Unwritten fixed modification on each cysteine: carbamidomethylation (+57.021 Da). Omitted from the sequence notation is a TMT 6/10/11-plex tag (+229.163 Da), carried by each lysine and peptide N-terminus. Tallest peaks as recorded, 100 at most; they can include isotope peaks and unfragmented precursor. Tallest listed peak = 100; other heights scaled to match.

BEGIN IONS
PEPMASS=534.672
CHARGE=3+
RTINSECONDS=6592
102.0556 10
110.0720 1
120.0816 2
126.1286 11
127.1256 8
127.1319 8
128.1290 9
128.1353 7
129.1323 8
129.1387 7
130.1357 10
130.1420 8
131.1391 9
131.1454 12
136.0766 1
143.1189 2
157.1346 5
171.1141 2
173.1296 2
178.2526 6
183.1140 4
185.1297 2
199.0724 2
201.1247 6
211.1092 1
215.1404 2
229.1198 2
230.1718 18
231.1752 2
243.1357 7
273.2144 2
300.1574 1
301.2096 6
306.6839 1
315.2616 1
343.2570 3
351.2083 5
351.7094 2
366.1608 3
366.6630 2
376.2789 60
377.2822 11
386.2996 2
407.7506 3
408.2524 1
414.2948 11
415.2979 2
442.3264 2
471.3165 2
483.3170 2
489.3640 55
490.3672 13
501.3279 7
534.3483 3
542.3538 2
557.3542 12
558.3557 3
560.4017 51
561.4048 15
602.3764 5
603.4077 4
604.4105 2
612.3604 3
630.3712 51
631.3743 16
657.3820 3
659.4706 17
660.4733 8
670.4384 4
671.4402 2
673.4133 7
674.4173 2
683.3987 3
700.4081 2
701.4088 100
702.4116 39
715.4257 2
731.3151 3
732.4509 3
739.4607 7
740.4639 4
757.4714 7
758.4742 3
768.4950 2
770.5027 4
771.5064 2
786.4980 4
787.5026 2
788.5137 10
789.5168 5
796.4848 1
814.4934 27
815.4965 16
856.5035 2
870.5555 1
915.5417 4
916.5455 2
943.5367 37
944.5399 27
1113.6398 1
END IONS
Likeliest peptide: LVDISLENLK [99%]
Chemical formula: C67[13C]8H130N14[15N]2O21 | Theoretical neutral mass: 1600.9806 Da | Intensity explained: 37% | Cleavages seen: 9 of 9 | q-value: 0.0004 | Protein match: GCN5-related N-acetyltransferase (Dhaf_2531, B8FUE4) | Species: Desulfitobacterium hafniense
Peak identities:
y1	376.2789
y2	489.3640
tag ion	230.1718
y2 M+1	490.3672
tag reporter	131.1454
b3	557.3542
tag reporter	126.1286
y1 M+1	377.2822
imm. E	102.0556
tag reporter	130.1357
tag reporter	128.1290
tag reporter	131.1391
tag reporter	130.1420
tag reporter	127.1256
tag reporter	129.1323
tag reporter	127.1319
b5-H2O	739.4607
tag reporter	128.1353
b5	757.4714
tag reporter	129.1387
y3	603.4077
b5-H2O M+1	740.4639
b4	670.4384
y6-NH3	915.5417
y4	732.4509
b3 M+1	558.3557
b5 M+1	758.4742
b1	343.2570
y4-NH3	715.4257
y6-NH3 M+1	916.5455
b4 M+1	671.4402
b2	442.3264
tag ion M+1	231.1752
y3 M+1	604.4105
a1	315.2616
b6	870.5555
b8	1113.6398

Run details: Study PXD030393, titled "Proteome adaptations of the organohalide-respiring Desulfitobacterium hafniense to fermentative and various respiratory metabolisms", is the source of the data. The analysed material came from Desulfitobacterium hafniense DCB-2. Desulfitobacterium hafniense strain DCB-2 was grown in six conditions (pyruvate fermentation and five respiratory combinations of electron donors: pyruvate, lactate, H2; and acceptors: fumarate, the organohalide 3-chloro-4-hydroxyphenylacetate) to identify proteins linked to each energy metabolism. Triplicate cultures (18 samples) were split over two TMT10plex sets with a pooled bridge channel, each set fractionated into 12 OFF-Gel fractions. Conditions of this sample: strain: DCB-2; material: cells; extract: OFF-Gel peptide fraction; fraction: 02. Protease for the digest: trypsin. Fragmentation was carried out by HCD, with Orbitrap Fusion Lumos as the instrument.